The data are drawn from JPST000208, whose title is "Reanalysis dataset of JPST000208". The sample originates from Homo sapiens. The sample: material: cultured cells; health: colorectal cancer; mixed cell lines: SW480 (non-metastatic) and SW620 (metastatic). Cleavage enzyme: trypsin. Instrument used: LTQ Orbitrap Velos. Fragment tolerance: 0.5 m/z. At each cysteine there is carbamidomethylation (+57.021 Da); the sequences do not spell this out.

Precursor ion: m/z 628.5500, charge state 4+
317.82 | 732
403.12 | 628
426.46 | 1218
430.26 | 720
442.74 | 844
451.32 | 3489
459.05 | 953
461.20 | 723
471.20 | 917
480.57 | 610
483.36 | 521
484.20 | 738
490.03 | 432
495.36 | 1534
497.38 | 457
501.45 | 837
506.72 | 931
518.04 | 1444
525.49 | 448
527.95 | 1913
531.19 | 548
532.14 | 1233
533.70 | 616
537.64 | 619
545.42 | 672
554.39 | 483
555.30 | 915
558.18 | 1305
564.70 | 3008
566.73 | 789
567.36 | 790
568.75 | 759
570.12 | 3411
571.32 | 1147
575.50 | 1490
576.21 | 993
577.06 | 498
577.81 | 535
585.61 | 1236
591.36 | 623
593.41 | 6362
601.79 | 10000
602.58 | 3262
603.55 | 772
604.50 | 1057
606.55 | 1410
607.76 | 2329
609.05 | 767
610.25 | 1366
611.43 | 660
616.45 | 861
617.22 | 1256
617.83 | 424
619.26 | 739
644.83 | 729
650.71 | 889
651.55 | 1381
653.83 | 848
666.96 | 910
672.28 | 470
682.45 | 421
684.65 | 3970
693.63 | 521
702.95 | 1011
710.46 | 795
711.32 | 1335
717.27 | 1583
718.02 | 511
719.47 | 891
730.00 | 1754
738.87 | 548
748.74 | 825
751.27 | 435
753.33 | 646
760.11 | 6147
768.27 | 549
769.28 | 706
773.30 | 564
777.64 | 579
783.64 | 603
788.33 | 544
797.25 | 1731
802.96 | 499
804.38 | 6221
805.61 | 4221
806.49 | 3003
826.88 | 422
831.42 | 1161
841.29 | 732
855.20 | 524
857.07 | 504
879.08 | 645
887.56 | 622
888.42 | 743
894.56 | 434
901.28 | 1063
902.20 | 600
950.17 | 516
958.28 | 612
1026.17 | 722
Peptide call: SFKHTHIDKPDCSGPPMDISNK
Assignment confidence: 0.99
Formula: C107H167N31O35S2
Monoisotopic mass: 2510.1682 Da
Mass error: +1.1 ppm
Share of listed intensity explained: 24%
Backbone bonds with an ion: 8 of 21
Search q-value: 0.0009
Source protein: Transmembrane 9 superfamily member 2 (TM9SF2, Q99805)
Annotated peaks: {"804.38": "y7", "760.11": "y20^3+", "684.65": "b18^3+", "451.32": "y8^2+", "570.12": "b15^3+", "717.27": "y19^3+", "426.46": "b7^2+", "901.28": "y8", "576.21": "y5", "653.83": "b11^2+", "461.20": "y4", "902.20": "y8 isotope", "577.06": "y5 isotope"}